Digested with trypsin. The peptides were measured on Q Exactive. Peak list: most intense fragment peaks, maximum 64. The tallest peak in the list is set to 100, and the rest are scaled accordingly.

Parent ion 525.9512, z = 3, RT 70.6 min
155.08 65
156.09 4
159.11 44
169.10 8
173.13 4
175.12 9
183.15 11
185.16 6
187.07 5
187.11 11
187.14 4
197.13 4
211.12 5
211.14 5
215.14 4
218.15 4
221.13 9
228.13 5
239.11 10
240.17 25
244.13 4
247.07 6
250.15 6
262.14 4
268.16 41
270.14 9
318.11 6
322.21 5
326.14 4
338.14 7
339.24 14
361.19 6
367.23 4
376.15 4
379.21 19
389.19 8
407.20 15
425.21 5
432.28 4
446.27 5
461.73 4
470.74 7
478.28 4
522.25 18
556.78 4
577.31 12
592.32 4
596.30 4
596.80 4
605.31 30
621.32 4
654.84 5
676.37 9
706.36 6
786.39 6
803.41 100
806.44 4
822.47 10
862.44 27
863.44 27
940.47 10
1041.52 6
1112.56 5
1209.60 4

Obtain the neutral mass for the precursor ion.
Taking the proton mass 1.00728 off the m/z and then multiplying by 3 gives 1574.832 Da.

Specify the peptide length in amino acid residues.
Peptide length = 15 residues.

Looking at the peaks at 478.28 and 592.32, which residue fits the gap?
The gap comes to 114.04. The residue that fits is asparagine (N), residue mass 114.04.

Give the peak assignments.
155.08 b2
156.09 b2 13C
169.10 int(PA)
175.12 y1
197.13 int(VP)
211.12 int(TH-CO)
239.11 int(TH)
240.17 a3
250.15 b3-H2O
268.16 b3
270.14 int(PAT)
326.14 int(PNN)
339.24 a4
361.19 y3-H2O
367.23 b4
379.21 y3
407.20 int(PATH)
446.27 b5-H2O
470.74 y8++
478.28 y4
556.78 y10++
592.32 y5
596.30 y11-H2O++
596.80 y11-NH3++
605.31 y11++
654.84 y12++
706.36 y6
786.39 y7-NH3
803.41 y7
940.47 y8
1041.52 y9
1112.56 y10
1209.60 y11

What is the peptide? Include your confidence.
GPIVPATHPNNVFGR
Probability: 99%
Other candidates: none

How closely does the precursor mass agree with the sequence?
Error 0.0 ppm vs. calculated m/z 525.9512.

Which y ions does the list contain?
y1, y3, y4, y5, y6, y7, y8, y9, y10, y11 and y12.

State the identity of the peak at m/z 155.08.
The ion observed at m/z 155.08 is b2. It represents the first 2 residues (GP), charge 1+.